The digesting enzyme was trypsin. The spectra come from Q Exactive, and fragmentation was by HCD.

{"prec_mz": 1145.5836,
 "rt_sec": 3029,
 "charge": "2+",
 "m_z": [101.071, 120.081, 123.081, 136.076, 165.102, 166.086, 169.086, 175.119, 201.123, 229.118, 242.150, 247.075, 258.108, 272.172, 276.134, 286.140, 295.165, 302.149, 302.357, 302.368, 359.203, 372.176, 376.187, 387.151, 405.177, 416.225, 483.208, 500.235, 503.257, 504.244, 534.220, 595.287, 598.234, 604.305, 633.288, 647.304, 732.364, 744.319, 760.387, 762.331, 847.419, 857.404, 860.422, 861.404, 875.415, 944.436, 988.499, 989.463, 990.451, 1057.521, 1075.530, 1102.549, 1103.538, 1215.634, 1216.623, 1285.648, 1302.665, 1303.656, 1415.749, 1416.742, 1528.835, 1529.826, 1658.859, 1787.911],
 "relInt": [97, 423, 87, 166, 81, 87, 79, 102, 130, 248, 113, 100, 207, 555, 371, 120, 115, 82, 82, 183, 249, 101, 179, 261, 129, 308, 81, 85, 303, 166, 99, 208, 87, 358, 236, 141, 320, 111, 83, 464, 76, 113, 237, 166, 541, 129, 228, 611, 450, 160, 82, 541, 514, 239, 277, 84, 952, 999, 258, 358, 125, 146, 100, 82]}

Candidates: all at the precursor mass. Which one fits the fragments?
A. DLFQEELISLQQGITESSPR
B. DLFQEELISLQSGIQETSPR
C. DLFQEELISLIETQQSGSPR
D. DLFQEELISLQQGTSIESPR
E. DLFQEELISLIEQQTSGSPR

Option E, DLFQEELISLIEQQTSGSPR. b and y ions matched in the spectrum: 16 for A, 16 for B, 21 for C, 16 for D and 23 for E.

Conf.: secure
Assignments:
* 175.119 = y_1
* 272.172 = y_2
* 359.203 = y_3
* 416.225 = y_4
* 503.257 = y_5
* 604.305 = y_6
* 732.364 = y_7
* 860.422 = y_8
* 989.463 = y_9
* 1102.549 = y_10
* 1215.634 = y_11
* 1302.665 = y_12
* 1415.749 = y_13
* 1528.835 = y_14
* 229.118 = b_2
* 376.187 = b_3
* 504.244 = b_4
* 633.288 = b_5
* 762.331 = b_6
* 875.415 = b_7
* 988.499 = b_8
* 1075.530 = b_9
* 1787.911 = b_15
* 1285.648 = y_12-NH3
* 744.319 = b_6-H2O
* 857.404 = b_7-H2O
* 1057.521 = b_9-H2O
* 201.123 = a_2
* 847.419 = a_7
* 258.108 = int QE
* 276.134 = int FQ
* 372.176 = int EEL
* 387.151 = int QEE
* 405.177 = int FQE
* 500.235 = int QEEL
* 534.220 = int FQEE
* 101.071 = immonium Q
* 120.081 = immonium F
* 1416.742 = y_13 isotope
* 1529.826 = y_14 isotope